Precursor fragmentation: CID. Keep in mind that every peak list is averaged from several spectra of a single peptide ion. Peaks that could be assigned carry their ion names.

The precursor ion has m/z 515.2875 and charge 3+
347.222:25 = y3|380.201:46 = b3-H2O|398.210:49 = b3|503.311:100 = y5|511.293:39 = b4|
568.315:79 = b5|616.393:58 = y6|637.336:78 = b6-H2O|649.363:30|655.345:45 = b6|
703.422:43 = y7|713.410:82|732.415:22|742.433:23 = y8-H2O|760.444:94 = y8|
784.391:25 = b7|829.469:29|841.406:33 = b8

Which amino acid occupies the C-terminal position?
K, that is, lysine.

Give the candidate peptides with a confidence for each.
- HLFIGSEGSLGVVTK: 0.99

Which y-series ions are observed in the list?
y3, y5, y6, y7 and y8.

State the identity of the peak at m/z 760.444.
m/z: 760.444 | Ion: y8 | Description: the last 8 residues (GSLGVVTK), charge 1+

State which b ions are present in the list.
b3, b4, b5, b6, b7 and b8.